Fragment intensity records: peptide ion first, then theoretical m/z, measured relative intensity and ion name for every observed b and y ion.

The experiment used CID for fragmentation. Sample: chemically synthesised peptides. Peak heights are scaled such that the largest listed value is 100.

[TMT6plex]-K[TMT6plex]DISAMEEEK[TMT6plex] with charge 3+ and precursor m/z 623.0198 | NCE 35
1) productMz = 294.218 abundance = 4 ion = b1^2
2) productMz = 351.731 abundance = 100 ion = b2^2
3) productMz = 376.276 abundance = 22 ion = y1
4) productMz = 408.273 abundance = 16 ion = b3^2
5) productMz = 451.789 abundance = 22 ion = b4^2
6) productMz = 487.308 abundance = 54 ion = b5^2
7) productMz = 505.318 abundance = 25 ion = y2
8) productMz = 552.828 abundance = 31 ion = b6^2
9) productMz = 587.428 abundance = 2 ion = b1
10) productMz = 634.361 abundance = 24 ion = y3
11) productMz = 681.871 abundance = 38 ion = b8^2
12) productMz = 702.455 abundance = 6 ion = b2
13) productMz = 746.392 abundance = 29 ion = b9^2
14) productMz = 763.404 abundance = 27 ion = y4
15) productMz = 815.539 abundance = 4 ion = b3
16) productMz = 894.444 abundance = 16 ion = y5
17) productMz = 902.571 abundance = 3 ion = b4
18) productMz = 965.481 abundance = 10 ion = y6
19) productMz = 973.608 abundance = 5 ion = b5
20) productMz = 1052.513 abundance = 13 ion = y7
21) productMz = 1104.649 abundance = 3 ion = b6
22) productMz = 1165.597 abundance = 16 ion = y8
23) productMz = 1233.691 abundance = 2 ion = b7
24) productMz = 1280.624 abundance = 1 ion = y9
25) productMz = 1362.734 abundance = 1 ion = b8

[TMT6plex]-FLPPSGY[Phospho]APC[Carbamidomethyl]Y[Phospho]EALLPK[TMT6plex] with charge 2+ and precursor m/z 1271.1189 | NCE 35
1) productMz = 376.276 abundance = 9 ion = y1
2) productMz = 377.239 abundance = 21 ion = b1
3) productMz = 473.328 abundance = 100 ion = y2
4) productMz = 490.323 abundance = 76 ion = b2
5) productMz = 586.413 abundance = 20 ion = y3
6) productMz = 587.375 abundance = 8 ion = b3
7) productMz = 651.822 abundance = 1 ion = y8^2
8) productMz = 699.497 abundance = 5 ion = y4
9) productMz = 700.348 abundance = 4 ion = y9^2
10) productMz = 770.534 abundance = 11 ion = y5
11) productMz = 771.460 abundance = 8 ion = b5
12) productMz = 828.482 abundance = 7 ion = b6
13) productMz = 857.382 abundance = 2 ion = y11^2
14) productMz = 885.892 abundance = 3 ion = y12^2
15) productMz = 899.576 abundance = 5 ion = y6
16) productMz = 929.408 abundance = 7 ion = y13^2
17) productMz = 977.935 abundance = 7 ion = y14^2
18) productMz = 1026.461 abundance = 18 ion = y15^2
19) productMz = 1071.511 abundance = 14 ion = b7
20) productMz = 1083.003 abundance = 4 ion = y16^2
21) productMz = 1142.606 abundance = 32 ion = y7
22) productMz = 1239.601 abundance = 41 ion = b9
23) productMz = 1302.637 abundance = 4 ion = y8
24) productMz = 1399.632 abundance = 21 ion = b10
25) productMz = 1470.727 abundance = 12 ion = y10
26) productMz = 1642.661 abundance = 2 ion = b11
27) productMz = 1713.756 abundance = 1 ion = y11
28) productMz = 1770.778 abundance = 2 ion = y12
29) productMz = 1771.704 abundance = 6 ion = b12
30) productMz = 1842.741 abundance = 4 ion = b13
31) productMz = 1857.810 abundance = 9 ion = y13
32) productMz = 1954.862 abundance = 25 ion = y14
33) productMz = 1955.825 abundance = 22 ion = b14

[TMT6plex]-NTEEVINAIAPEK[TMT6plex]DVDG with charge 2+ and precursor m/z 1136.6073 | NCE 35
1) productMz = 344.213 abundance = 2 ion = b1
2) productMz = 445.261 abundance = 2 ion = b2
3) productMz = 574.303 abundance = 9 ion = b3
4) productMz = 703.346 abundance = 25 ion = b4
5) productMz = 762.419 abundance = 10 ion = y5
6) productMz = 785.438 abundance = 1 ion = y13^2
7) productMz = 802.414 abundance = 32 ion = b5
8) productMz = 891.462 abundance = 2 ion = y6
9) productMz = 914.481 abundance = 7 ion = y15^2
10) productMz = 915.498 abundance = 31 ion = b6
11) productMz = 934.530 abundance = 8 ion = b13^2
12) productMz = 965.004 abundance = 3 ion = y16^2
13) productMz = 988.515 abundance = 71 ion = y7
14) productMz = 992.044 abundance = 52 ion = b14^2
15) productMz = 1029.541 abundance = 22 ion = b7
16) productMz = 1041.578 abundance = 21 ion = b15^2
17) productMz = 1059.552 abundance = 58 ion = y8
18) productMz = 1099.091 abundance = 100 ion = b16^2
19) productMz = 1100.578 abundance = 44 ion = b8
20) productMz = 1172.636 abundance = 15 ion = y9
21) productMz = 1213.663 abundance = 47 ion = b9
22) productMz = 1243.673 abundance = 12 ion = y10
23) productMz = 1284.700 abundance = 45 ion = b10
24) productMz = 1357.716 abundance = 21 ion = y11
25) productMz = 1470.800 abundance = 13 ion = y12
26) productMz = 1510.795 abundance = 3 ion = b12
27) productMz = 1569.869 abundance = 5 ion = y13
28) productMz = 1698.911 abundance = 4 ion = y14
29) productMz = 1827.954 abundance = 2 ion = y15
30) productMz = 1929.001 abundance = 1 ion = y16

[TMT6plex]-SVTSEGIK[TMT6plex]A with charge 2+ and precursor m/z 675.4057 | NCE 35
1) productMz = 317.202 abundance = 22 ion = b1
2) productMz = 416.271 abundance = 21 ion = b2
3) productMz = 417.250 abundance = 3 ion = y6^2
4) productMz = 447.313 abundance = 30 ion = y2
5) productMz = 517.318 abundance = 18 ion = b3
6) productMz = 560.397 abundance = 9 ion = y3
7) productMz = 604.350 abundance = 13 ion = b4
8) productMz = 617.418 abundance = 76 ion = y4
9) productMz = 630.882 abundance = 100 ion = b8^2
10) productMz = 733.393 abundance = 35 ion = b5
11) productMz = 746.461 abundance = 12 ion = y5
12) productMz = 790.414 abundance = 17 ion = b6
13) productMz = 833.493 abundance = 28 ion = y6
14) productMz = 903.498 abundance = 22 ion = b7
15) productMz = 934.541 abundance = 43 ion = y7
16) productMz = 1033.609 abundance = 19 ion = y8

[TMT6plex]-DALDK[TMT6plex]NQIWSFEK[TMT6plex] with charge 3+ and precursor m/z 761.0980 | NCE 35
1) productMz = 345.197 abundance = 14 ion = b1
2) productMz = 376.276 abundance = 22 ion = y1
3) productMz = 416.234 abundance = 7 ion = b2
4) productMz = 463.253 abundance = 1 ion = y5^2
5) productMz = 501.305 abundance = 6 ion = b5^2
6) productMz = 505.318 abundance = 13 ion = y2
7) productMz = 529.318 abundance = 5 ion = b3
8) productMz = 558.327 abundance = 18 ion = b6^2
9) productMz = 622.356 abundance = 100 ion = b7^2
10) productMz = 644.345 abundance = 61 ion = b4
11) productMz = 652.387 abundance = 25 ion = y3
12) productMz = 678.898 abundance = 90 ion = b8^2
13) productMz = 739.419 abundance = 89 ion = y4
14) productMz = 771.938 abundance = 22 ion = b9^2
15) productMz = 815.454 abundance = 24 ion = b10^2
16) productMz = 819.474 abundance = 87 ion = y9^2
17) productMz = 876.988 abundance = 8 ion = y10^2
18) productMz = 888.988 abundance = 7 ion = b11^2
19) productMz = 925.498 abundance = 64 ion = y5
20) productMz = 933.530 abundance = 6 ion = y11^2
21) productMz = 953.509 abundance = 28 ion = b12^2
22) productMz = 969.048 abundance = 35 ion = y12^2
23) productMz = 1038.582 abundance = 12 ion = y6
24) productMz = 1115.646 abundance = 1 ion = b6
25) productMz = 1166.641 abundance = 5 ion = y7
26) productMz = 1280.684 abundance = 4 ion = y8
27) productMz = 1356.789 abundance = 1 ion = b8

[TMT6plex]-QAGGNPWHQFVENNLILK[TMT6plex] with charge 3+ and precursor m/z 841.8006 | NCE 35
1) productMz = 301.726 abundance = 3 ion = y3^2
2) productMz = 358.229 abundance = 9 ion = b1
3) productMz = 376.276 abundance = 66 ion = y1
4) productMz = 415.289 abundance = 3 ion = y5^2
5) productMz = 429.266 abundance = 6 ion = b2
6) productMz = 472.311 abundance = 3 ion = y6^2
7) productMz = 486.287 abundance = 5 ion = b3
8) productMz = 489.360 abundance = 88 ion = y2
9) productMz = 536.832 abundance = 3 ion = y7^2
10) productMz = 539.275 abundance = 5 ion = b8^2
11) productMz = 543.309 abundance = 6 ion = b4
12) productMz = 586.366 abundance = 5 ion = y8^2
13) productMz = 602.444 abundance = 85 ion = y3
14) productMz = 657.352 abundance = 65 ion = b5
15) productMz = 659.900 abundance = 8 ion = y9^2
16) productMz = 676.839 abundance = 63 ion = b10^2
17) productMz = 715.528 abundance = 49 ion = y4
18) productMz = 723.930 abundance = 5 ion = y10^2
19) productMz = 726.373 abundance = 60 ion = b11^2
20) productMz = 754.405 abundance = 14 ion = b6
21) productMz = 790.894 abundance = 6 ion = b12^2
22) productMz = 792.459 abundance = 45 ion = y11^2
23) productMz = 829.571 abundance = 42 ion = y5
24) productMz = 847.915 abundance = 14 ion = b13^2
25) productMz = 904.937 abundance = 45 ion = b14^2
26) productMz = 934.025 abundance = 20 ion = y13^2
27) productMz = 940.484 abundance = 63 ion = b7
28) productMz = 943.614 abundance = 40 ion = y6
29) productMz = 961.479 abundance = 57 ion = b15^2
30) productMz = 991.047 abundance = 8 ion = y14^2
31) productMz = 1018.021 abundance = 100 ion = b16^2
32) productMz = 1019.557 abundance = 52 ion = y15^2
33) productMz = 1048.068 abundance = 5 ion = y16^2
34) productMz = 1072.656 abundance = 57 ion = y7
35) productMz = 1074.563 abundance = 69 ion = b17^2
36) productMz = 1077.543 abundance = 26 ion = b8
37) productMz = 1083.587 abundance = 14 ion = y17^2
38) productMz = 1171.725 abundance = 32 ion = y8
39) productMz = 1205.601 abundance = 6 ion = b9
40) productMz = 1318.793 abundance = 32 ion = y9
41) productMz = 1352.670 abundance = 3 ion = b10
42) productMz = 1446.852 abundance = 17 ion = y10
43) productMz = 1451.738 abundance = 5 ion = b11
44) productMz = 1583.911 abundance = 3 ion = y11

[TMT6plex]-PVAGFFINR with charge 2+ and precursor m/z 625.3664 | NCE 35
1) productMz = 289.162 abundance = 4 ion = y2
2) productMz = 327.223 abundance = 3 ion = b1
3) productMz = 377.206 abundance = 1 ion = y6^2
4) productMz = 402.246 abundance = 8 ion = y3
5) productMz = 426.291 abundance = 50 ion = b2
6) productMz = 497.328 abundance = 49 ion = b3
7) productMz = 549.314 abundance = 13 ion = y4
8) productMz = 554.350 abundance = 21 ion = b4
9) productMz = 696.383 abundance = 9 ion = y5
10) productMz = 701.418 abundance = 62 ion = b5
11) productMz = 753.404 abundance = 63 ion = y6
12) productMz = 824.441 abundance = 72 ion = y7
13) productMz = 848.487 abundance = 100 ion = b6
14) productMz = 923.510 abundance = 26 ion = y8
15) productMz = 961.571 abundance = 52 ion = b7
16) productMz = 1075.614 abundance = 63 ion = b8

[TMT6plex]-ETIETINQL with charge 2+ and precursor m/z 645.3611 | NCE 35
1) productMz = 260.160 abundance = 4 ion = y2
2) productMz = 359.213 abundance = 7 ion = b1
3) productMz = 374.203 abundance = 33 ion = y3
4) productMz = 487.287 abundance = 13 ion = y4
5) productMz = 573.345 abundance = 18 ion = b3
6) productMz = 588.335 abundance = 100 ion = y5
7) productMz = 702.387 abundance = 22 ion = b4
8) productMz = 717.378 abundance = 9 ion = y6
9) productMz = 803.435 abundance = 18 ion = b5
10) productMz = 916.519 abundance = 93 ion = b6
11) productMz = 931.509 abundance = 7 ion = y8
12) productMz = 1030.562 abundance = 16 ion = b7

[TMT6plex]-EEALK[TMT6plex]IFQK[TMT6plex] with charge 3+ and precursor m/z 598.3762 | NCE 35
1) productMz = 188.642 abundance = 2 ion = y1^2
2) productMz = 359.213 abundance = 18 ion = b1
3) productMz = 376.276 abundance = 30 ion = y1
4) productMz = 488.255 abundance = 33 ion = b2
5) productMz = 504.334 abundance = 29 ion = y2
6) productMz = 515.321 abundance = 100 ion = b5^2
7) productMz = 559.292 abundance = 18 ion = b3
8) productMz = 561.376 abundance = 36 ion = y5^2
9) productMz = 571.863 abundance = 88 ion = b6^2
10) productMz = 617.918 abundance = 22 ion = y6^2
11) productMz = 645.397 abundance = 61 ion = b7^2
12) productMz = 651.403 abundance = 59 ion = y3
13) productMz = 653.437 abundance = 64 ion = y7^2
14) productMz = 672.377 abundance = 15 ion = b4
15) productMz = 709.426 abundance = 52 ion = b8^2
16) productMz = 717.958 abundance = 73 ion = y8^2
17) productMz = 764.487 abundance = 32 ion = y4
18) productMz = 1029.635 abundance = 2 ion = b5
19) productMz = 1121.745 abundance = 1 ion = y5
20) productMz = 1142.719 abundance = 2 ion = b6
21) productMz = 1417.846 abundance = 1 ion = b8

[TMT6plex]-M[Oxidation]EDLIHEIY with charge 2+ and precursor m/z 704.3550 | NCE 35
1) productMz = 492.755 abundance = 19 ion = b6^2
2) productMz = 557.276 abundance = 100 ion = b7^2
3) productMz = 561.267 abundance = 6 ion = y4
4) productMz = 613.818 abundance = 77 ion = b8^2
5) productMz = 621.275 abundance = 4 ion = b3
6) productMz = 674.351 abundance = 1 ion = y5
7) productMz = 734.359 abundance = 3 ion = b4
8) productMz = 787.435 abundance = 2 ion = y6
9) productMz = 847.443 abundance = 18 ion = b5
10) productMz = 984.502 abundance = 4 ion = b6